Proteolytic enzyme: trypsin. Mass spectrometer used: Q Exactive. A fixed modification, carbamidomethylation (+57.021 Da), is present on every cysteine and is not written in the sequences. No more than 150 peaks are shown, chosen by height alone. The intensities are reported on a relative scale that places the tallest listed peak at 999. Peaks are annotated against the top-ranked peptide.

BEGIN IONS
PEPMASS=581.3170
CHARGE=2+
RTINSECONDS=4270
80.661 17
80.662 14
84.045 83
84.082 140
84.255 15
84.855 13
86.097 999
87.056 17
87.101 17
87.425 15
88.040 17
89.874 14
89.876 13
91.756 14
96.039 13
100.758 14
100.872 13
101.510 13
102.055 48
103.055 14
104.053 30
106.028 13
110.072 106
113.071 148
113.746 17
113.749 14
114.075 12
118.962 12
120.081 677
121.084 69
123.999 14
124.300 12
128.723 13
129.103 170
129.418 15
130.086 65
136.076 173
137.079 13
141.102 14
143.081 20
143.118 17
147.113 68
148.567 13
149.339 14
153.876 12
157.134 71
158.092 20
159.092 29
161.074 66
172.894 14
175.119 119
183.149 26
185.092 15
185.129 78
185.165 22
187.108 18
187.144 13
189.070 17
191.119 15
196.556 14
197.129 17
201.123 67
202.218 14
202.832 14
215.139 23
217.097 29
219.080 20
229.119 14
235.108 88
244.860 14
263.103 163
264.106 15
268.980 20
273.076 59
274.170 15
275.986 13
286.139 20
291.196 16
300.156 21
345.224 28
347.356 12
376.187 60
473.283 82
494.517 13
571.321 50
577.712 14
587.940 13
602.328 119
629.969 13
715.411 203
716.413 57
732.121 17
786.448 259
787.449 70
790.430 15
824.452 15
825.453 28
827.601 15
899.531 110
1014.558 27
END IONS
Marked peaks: [(84.045, "imm E-H2O"), (86.097, "imm L/I"), (87.101, "imm L/I M+1"), (88.040, "imm D"), (102.055, "imm E"), (120.081, "imm F"), (121.084, "imm F M+1"), (157.134, "internal-IA-CO"), (158.092, "y1-NH3"), (175.119, "y1"), (185.129, "internal-IA"), (201.123, "internal-DI-CO"), (229.119, "internal-DI"), (235.108, "a2"), (263.103, "b2"), (264.106, "b2 M+1"), (300.156, "internal-DIA"), (345.224, "y3"), (376.187, "b3"), (473.283, "y4"), (602.328, "y5"), (715.411, "y6"), (716.413, "y6 M+1"), (786.448, "y7"), (787.449, "y7 M+1"), (899.531, "y8"), (1014.558, "y9")]
Plausible peptides:
* FDIALEQGLR, probability 0.99
Molecular formula: C52H84N14O16
Calculated mass: 1160.6190 Da
Error: +0.4 ppm
Backbone bonds with an ion: 8 of 9